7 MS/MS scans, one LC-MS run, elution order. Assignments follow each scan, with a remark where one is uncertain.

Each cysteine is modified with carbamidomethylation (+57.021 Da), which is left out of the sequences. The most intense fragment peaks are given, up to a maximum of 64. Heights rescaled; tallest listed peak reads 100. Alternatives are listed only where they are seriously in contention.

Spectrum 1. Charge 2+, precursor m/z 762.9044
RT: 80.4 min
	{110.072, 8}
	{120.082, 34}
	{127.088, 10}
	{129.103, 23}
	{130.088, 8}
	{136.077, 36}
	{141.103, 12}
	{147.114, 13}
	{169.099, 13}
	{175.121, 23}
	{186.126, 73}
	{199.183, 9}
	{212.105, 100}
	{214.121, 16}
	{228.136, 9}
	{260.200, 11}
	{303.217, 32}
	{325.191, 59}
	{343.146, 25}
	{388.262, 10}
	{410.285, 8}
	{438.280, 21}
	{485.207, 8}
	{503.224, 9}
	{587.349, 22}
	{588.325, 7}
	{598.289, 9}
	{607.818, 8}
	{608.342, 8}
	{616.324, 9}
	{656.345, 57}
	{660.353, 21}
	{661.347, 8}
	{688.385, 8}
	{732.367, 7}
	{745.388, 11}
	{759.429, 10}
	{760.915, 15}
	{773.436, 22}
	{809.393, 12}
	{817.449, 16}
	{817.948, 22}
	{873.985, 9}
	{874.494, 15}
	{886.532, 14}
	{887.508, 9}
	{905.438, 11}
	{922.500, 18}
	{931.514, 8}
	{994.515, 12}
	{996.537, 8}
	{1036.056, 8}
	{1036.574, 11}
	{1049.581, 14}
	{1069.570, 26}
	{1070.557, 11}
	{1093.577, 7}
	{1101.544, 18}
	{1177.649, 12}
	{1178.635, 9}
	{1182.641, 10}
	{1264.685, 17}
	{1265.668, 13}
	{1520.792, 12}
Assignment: PNMLSPDPRELQK 0.40
Ion assignments:
	{110.072, 8} [?]
	{120.082, 34} [?]
	{127.088, 10} [?]
	{129.103, 23} [y1-H2O]
	{130.088, 8} [y1-NH3]
	{136.077, 36} [?]
	{141.103, 12} [?]
	{147.114, 13} [y1]
	{169.099, 13} [?]
	{175.121, 23} [?]
	{186.126, 73} [?]
	{199.183, 9} [?]
	{212.105, 100} [b2]
	{214.121, 16} [?]
	{228.136, 9} [?]
	{260.200, 11} [?]
	{303.217, 32} [?]
	{325.191, 59} [?]
	{343.146, 25} [b3]
	{388.262, 10} [y3]
	{410.285, 8} [?]
	{438.280, 21} [?]
	{485.207, 8} [?]
	{503.224, 9} [?]
	{587.349, 22} [?]
	{588.325, 7} [?]
	{598.289, 9} [?]
	{607.818, 8} [?]
	{608.342, 8} [?]
	{616.324, 9} [?]
	{656.345, 57} [?]
	{660.353, 21} [?]
	{661.347, 8} [?]
	{688.385, 8} [?]
	{732.367, 7} [?]
	{745.388, 11} [?]
	{759.429, 10} [?]
	{760.915, 15} [?]
	{773.436, 22} [?]
	{809.393, 12} [?]
	{817.449, 16} [?]
	{817.948, 22} [?]
	{873.985, 9} [?]
	{874.494, 15} [?]
	{886.532, 14} [?]
	{887.508, 9} [?]
	{905.438, 11} [?]
	{922.500, 18} [?]
	{931.514, 8} [?]
	{994.515, 12} [?]
	{996.537, 8} [?]
	{1036.056, 8} [?]
	{1036.574, 11} [?]
	{1049.581, 14} [?]
	{1069.570, 26} [y9]
	{1070.557, 11} [?]
	{1093.577, 7} [?]
	{1101.544, 18} [?]
	{1177.649, 12} [?]
	{1178.635, 9} [?]
	{1182.641, 10} [?]
	{1264.685, 17} [?]
	{1265.668, 13} [?]
	{1520.792, 12} [?]

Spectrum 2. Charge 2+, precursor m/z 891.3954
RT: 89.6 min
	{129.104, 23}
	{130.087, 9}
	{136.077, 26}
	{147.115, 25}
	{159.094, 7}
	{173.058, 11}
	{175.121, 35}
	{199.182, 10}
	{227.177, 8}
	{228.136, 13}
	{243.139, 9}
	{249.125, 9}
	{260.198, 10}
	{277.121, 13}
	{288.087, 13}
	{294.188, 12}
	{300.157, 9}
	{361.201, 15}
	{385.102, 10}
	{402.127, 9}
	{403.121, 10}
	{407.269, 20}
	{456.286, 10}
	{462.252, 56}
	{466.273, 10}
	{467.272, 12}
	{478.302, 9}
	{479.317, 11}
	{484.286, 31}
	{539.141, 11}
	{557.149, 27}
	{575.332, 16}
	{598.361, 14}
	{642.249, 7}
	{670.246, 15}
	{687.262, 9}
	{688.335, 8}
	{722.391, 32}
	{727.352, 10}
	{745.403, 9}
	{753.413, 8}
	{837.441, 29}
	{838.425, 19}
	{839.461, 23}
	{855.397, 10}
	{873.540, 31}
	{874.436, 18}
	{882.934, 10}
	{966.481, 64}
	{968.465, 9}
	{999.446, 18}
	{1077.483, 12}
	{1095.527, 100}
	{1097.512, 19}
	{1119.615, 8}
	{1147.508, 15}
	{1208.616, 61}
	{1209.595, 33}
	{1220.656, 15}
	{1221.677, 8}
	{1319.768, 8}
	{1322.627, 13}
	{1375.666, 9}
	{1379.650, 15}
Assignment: GDDDGNLEEDFITWR 0.99
Ion assignments:
	{129.104, 23} [?]
	{130.087, 9} [?]
	{136.077, 26} [?]
	{147.115, 25} [?]
	{159.094, 7} [imm(W)]
	{173.058, 11} [b2]
	{175.121, 35} [y1]
	{199.182, 10} [?]
	{227.177, 8} [?]
	{228.136, 13} [int(NL)]
	{243.139, 9} [int(LE)]
	{249.125, 9} [?]
	{260.198, 10} [?]
	{277.121, 13} [?]
	{288.087, 13} [b3]
	{294.188, 12} [?]
	{300.157, 9} [?]
	{361.201, 15} [y2]
	{385.102, 10} [b4-H2O]
	{402.127, 9} [int(DDGN)]
	{403.121, 10} [b4]
	{407.269, 20} [?]
	{456.286, 10} [?]
	{462.252, 56} [y3]
	{466.273, 10} [?]
	{467.272, 12} [?]
	{478.302, 9} [?]
	{479.317, 11} [?]
	{484.286, 31} [?]
	{539.141, 11} [?]
	{557.149, 27} [b6-NH3]
	{575.332, 16} [y4]
	{598.361, 14} [?]
	{642.249, 7} [?]
	{670.246, 15} [b7-NH3]
	{687.262, 9} [b7]
	{688.335, 8} [?]
	{722.391, 32} [y5]
	{727.352, 10} [?]
	{745.403, 9} [?]
	{753.413, 8} [?]
	{837.441, 29} [y6]
	{838.425, 19} [?]
	{839.461, 23} [?]
	{855.397, 10} [?]
	{873.540, 31} [?]
	{874.436, 18} [?]
	{882.934, 10} [?]
	{966.481, 64} [y7]
	{968.465, 9} [?]
	{999.446, 18} [?]
	{1077.483, 12} [y8-H2O]
	{1095.527, 100} [y8]
	{1097.512, 19} [?]
	{1119.615, 8} [?]
	{1147.508, 15} [?]
	{1208.616, 61} [y9]
	{1209.595, 33} [?]
	{1220.656, 15} [?]
	{1221.677, 8} [?]
	{1319.768, 8} [?]
	{1322.627, 13} [y10]
	{1375.666, 9} [?]
	{1379.650, 15} [y11]

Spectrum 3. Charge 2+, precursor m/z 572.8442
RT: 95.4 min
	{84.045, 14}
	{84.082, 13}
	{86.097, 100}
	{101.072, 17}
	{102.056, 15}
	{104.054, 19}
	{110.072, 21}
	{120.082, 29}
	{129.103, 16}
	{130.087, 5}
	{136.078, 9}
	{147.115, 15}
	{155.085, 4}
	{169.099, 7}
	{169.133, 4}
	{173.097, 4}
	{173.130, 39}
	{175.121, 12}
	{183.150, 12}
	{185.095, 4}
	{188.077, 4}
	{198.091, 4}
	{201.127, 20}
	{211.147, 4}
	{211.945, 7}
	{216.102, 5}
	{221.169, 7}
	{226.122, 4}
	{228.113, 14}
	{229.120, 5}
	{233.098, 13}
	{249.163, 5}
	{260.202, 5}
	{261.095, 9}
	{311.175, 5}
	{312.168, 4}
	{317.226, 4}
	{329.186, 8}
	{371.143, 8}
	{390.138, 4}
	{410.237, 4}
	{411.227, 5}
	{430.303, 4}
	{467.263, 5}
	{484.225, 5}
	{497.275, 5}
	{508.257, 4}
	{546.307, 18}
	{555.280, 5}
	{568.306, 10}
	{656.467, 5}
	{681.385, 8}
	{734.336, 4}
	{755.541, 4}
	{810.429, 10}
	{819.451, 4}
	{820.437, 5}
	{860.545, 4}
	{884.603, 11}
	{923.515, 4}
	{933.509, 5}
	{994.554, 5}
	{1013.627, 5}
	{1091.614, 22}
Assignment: MEEVLLLGLK 0.90
Ion assignments:
	{84.045, 14} [imm(E-H2O)]
	{84.082, 13} [imm(K-NH3)]
	{86.097, 100} [imm(L/I)]
	{101.072, 17} [?]
	{102.056, 15} [imm(E)]
	{104.054, 19} [imm(M)]
	{110.072, 21} [?]
	{120.082, 29} [?]
	{129.103, 16} [y1-H2O]
	{130.087, 5} [y1-NH3]
	{136.078, 9} [?]
	{147.115, 15} [y1]
	{155.085, 4} [?]
	{169.099, 7} [?]
	{169.133, 4} [?]
	{173.097, 4} [?]
	{173.130, 39} [?]
	{175.121, 12} [?]
	{183.150, 12} [?]
	{185.095, 4} [?]
	{188.077, 4} [?]
	{198.091, 4} [?]
	{201.127, 20} [?]
	{211.147, 4} [?]
	{211.945, 7} [?]
	{216.102, 5} [?]
	{221.169, 7} [?]
	{226.122, 4} [?]
	{228.113, 14} [?]
	{229.120, 5} [?]
	{233.098, 13} [a2]
	{249.163, 5} [?]
	{260.202, 5} [y2]
	{261.095, 9} [b2]
	{311.175, 5} [?]
	{312.168, 4} [?]
	{317.226, 4} [y3]
	{329.186, 8} [?]
	{371.143, 8} [?]
	{390.138, 4} [b3]
	{410.237, 4} [?]
	{411.227, 5} [?]
	{430.303, 4} [y4]
	{467.263, 5} [?]
	{484.225, 5} [?]
	{497.275, 5} [?]
	{508.257, 4} [?]
	{546.307, 18} [?]
	{555.280, 5} [?]
	{568.306, 10} [?]
	{656.467, 5} [y6]
	{681.385, 8} [?]
	{734.336, 4} [?]
	{755.541, 4} [y7]
	{810.429, 10} [b7-H2O]
	{819.451, 4} [?]
	{820.437, 5} [?]
	{860.545, 4} [?]
	{884.603, 11} [y8]
	{923.515, 4} [?]
	{933.509, 5} [?]
	{994.554, 5} [?]
	{1013.627, 5} [y9]
	{1091.614, 22} [?]

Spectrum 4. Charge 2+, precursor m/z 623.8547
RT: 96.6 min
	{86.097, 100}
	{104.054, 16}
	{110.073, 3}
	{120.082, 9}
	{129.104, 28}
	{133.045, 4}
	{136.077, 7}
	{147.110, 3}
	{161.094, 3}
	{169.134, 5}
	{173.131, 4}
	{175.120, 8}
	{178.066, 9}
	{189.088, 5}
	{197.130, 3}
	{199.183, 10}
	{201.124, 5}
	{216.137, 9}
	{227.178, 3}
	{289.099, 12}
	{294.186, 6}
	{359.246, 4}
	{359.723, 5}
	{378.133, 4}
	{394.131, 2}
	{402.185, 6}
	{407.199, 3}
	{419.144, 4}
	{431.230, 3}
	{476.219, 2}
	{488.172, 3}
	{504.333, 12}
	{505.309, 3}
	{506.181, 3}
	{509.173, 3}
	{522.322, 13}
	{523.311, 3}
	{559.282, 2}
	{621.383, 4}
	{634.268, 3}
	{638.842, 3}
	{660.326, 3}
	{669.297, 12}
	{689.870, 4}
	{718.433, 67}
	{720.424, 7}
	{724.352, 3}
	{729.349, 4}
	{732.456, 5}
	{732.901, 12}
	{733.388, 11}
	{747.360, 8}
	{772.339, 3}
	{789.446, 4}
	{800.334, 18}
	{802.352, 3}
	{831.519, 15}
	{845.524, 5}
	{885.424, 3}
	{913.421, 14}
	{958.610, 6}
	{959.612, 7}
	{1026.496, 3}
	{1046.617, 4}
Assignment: no confident match

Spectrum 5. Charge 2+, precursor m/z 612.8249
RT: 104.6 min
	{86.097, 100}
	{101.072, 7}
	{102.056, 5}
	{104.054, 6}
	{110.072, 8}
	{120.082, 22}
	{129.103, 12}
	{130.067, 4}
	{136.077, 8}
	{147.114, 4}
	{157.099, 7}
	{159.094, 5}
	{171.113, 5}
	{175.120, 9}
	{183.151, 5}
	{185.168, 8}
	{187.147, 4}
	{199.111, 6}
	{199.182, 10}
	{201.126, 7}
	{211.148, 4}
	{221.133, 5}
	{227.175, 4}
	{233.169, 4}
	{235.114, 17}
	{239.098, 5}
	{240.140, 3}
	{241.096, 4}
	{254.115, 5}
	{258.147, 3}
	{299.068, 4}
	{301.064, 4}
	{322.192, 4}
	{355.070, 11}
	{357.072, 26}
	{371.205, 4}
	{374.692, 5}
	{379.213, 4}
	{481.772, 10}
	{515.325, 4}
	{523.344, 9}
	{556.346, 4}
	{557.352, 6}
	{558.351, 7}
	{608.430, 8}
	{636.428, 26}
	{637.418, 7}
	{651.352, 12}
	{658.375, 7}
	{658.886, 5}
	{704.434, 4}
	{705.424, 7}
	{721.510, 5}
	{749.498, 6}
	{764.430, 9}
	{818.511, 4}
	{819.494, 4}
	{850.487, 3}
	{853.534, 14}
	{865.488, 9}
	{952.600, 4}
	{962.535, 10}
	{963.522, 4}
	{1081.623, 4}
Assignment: DFPTISLEFR 0.85
Ion assignments:
	{86.097, 100} [imm(L/I)]
	{101.072, 7} [?]
	{102.056, 5} [imm(E)]
	{104.054, 6} [?]
	{110.072, 8} [?]
	{120.082, 22} [imm(F)]
	{129.103, 12} [?]
	{130.067, 4} [?]
	{136.077, 8} [?]
	{147.114, 4} [?]
	{157.099, 7} [?]
	{159.094, 5} [?]
	{171.113, 5} [?]
	{175.120, 9} [y1]
	{183.151, 5} [?]
	{185.168, 8} [?]
	{187.147, 4} [?]
	{199.111, 6} [?]
	{199.182, 10} [?]
	{201.126, 7} [?]
	{211.148, 4} [?]
	{221.133, 5} [?]
	{227.175, 4} [?]
	{233.169, 4} [?]
	{235.114, 17} [?]
	{239.098, 5} [?]
	{240.140, 3} [?]
	{241.096, 4} [?]
	{254.115, 5} [?]
	{258.147, 3} [?]
	{299.068, 4} [?]
	{301.064, 4} [?]
	{322.192, 4} [y2]
	{355.070, 11} [?]
	{357.072, 26} [?]
	{371.205, 4} [?]
	{374.692, 5} [?]
	{379.213, 4} [?]
	{481.772, 10} [y8(2+)]
	{515.325, 4} [?]
	{523.344, 9} [?]
	{556.346, 4} [?]
	{557.352, 6} [?]
	{558.351, 7} [?]
	{608.430, 8} [?]
	{636.428, 26} [?]
	{637.418, 7} [?]
	{651.352, 12} [y5]
	{658.375, 7} [?]
	{658.886, 5} [?]
	{704.434, 4} [?]
	{705.424, 7} [?]
	{721.510, 5} [?]
	{749.498, 6} [?]
	{764.430, 9} [y6]
	{818.511, 4} [?]
	{819.494, 4} [?]
	{850.487, 3} [?]
	{853.534, 14} [?]
	{865.488, 9} [y7]
	{952.600, 4} [?]
	{962.535, 10} [y8]
	{963.522, 4} [?]
	{1081.623, 4} [?]

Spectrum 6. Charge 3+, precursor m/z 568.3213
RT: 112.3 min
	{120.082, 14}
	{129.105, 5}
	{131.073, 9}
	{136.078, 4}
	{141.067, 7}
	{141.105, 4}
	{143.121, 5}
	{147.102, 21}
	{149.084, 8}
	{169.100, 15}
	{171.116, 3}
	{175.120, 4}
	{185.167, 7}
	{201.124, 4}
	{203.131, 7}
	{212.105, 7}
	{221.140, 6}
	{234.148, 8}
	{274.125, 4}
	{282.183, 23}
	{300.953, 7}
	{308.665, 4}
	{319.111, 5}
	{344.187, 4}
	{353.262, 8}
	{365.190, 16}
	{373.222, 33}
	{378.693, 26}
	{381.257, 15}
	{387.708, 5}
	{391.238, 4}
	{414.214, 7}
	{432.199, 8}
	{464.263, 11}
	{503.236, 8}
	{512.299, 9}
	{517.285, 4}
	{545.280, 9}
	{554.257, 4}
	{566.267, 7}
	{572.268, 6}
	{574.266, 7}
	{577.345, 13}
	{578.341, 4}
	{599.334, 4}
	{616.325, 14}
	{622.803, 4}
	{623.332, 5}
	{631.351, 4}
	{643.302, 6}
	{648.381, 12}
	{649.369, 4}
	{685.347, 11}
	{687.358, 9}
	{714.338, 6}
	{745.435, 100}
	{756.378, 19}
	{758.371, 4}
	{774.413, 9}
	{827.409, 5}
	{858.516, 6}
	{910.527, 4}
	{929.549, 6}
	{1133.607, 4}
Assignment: ICSALAASALPALVMSK 0.99
Ion assignments:
	{120.082, 14} [?]
	{129.105, 5} [y1-H2O]
	{131.073, 9} [?]
	{136.078, 4} [?]
	{141.067, 7} [?]
	{141.105, 4} [int(PA-CO)]
	{143.121, 5} [?]
	{147.102, 21} [?]
	{149.084, 8} [?]
	{169.100, 15} [int(PA)]
	{171.116, 3} [?]
	{175.120, 4} [?]
	{185.167, 7} [?]
	{201.124, 4} [?]
	{203.131, 7} [?]
	{212.105, 7} [?]
	{221.140, 6} [?]
	{234.148, 8} [y2]
	{274.125, 4} [b2]
	{282.183, 23} [int(ALP)]
	{300.953, 7} [?]
	{308.665, 4} [?]
	{319.111, 5} [int(CSA)]
	{344.187, 4} [?]
	{353.262, 8} [?]
	{365.190, 16} [y3]
	{373.222, 33} [y7(2+)]
	{378.693, 26} [?]
	{381.257, 15} [int(PALV)]
	{387.708, 5} [?]
	{391.238, 4} [?]
	{414.214, 7} [?]
	{432.199, 8} [b4]
	{464.263, 11} [y4]
	{503.236, 8} [?]
	{512.299, 9} [int(PALVM)]
	{517.285, 4} [a5]
	{545.280, 9} [b5]
	{554.257, 4} [?]
	{566.267, 7} [?]
	{572.268, 6} [?]
	{574.266, 7} [?]
	{577.345, 13} [y5]
	{578.341, 4} [?]
	{599.334, 4} [?]
	{616.325, 14} [b6]
	{622.803, 4} [?]
	{623.332, 5} [?]
	{631.351, 4} [y6-NH3]
	{643.302, 6} [?]
	{648.381, 12} [y6]
	{649.369, 4} [?]
	{685.347, 11} [?]
	{687.358, 9} [b7]
	{714.338, 6} [?]
	{745.435, 100} [y7]
	{756.378, 19} [b8-H2O]
	{758.371, 4} [?]
	{774.413, 9} [?]
	{827.409, 5} [b9-H2O]
	{858.516, 6} [y8]
	{910.527, 4} [?]
	{929.549, 6} [y9]
	{1133.607, 4} [?]

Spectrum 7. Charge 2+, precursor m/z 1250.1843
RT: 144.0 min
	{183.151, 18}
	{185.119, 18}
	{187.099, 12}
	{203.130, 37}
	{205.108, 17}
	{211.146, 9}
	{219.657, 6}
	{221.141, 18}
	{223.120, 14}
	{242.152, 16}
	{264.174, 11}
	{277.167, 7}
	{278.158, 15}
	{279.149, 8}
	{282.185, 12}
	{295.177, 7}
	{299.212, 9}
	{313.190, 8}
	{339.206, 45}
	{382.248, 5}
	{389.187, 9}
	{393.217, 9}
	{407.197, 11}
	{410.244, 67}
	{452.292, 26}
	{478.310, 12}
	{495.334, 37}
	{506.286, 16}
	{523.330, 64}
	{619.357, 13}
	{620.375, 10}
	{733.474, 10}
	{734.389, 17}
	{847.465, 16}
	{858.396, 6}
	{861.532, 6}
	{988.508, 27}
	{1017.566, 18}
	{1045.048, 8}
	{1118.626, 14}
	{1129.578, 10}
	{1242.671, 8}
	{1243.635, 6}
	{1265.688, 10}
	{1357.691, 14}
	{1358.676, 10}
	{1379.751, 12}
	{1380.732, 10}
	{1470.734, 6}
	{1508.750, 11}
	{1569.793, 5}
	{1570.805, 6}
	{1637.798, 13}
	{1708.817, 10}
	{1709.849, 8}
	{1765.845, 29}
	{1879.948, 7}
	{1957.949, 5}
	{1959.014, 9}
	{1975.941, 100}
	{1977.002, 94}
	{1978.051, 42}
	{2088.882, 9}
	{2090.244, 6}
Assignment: MHELVGGVPQRVTFPVRSSM(+15.99)VR with an M+1 precursor 0.30
Ion assignments: nothing assigned

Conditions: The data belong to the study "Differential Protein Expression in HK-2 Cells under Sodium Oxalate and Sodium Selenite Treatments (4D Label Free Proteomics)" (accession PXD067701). Species sampled: Homo sapiens. The sample: strain: HK-2; material: cells. The protease here was trypsin. Mass spectrometer: Q Exactive. Fragmentation method: HCD.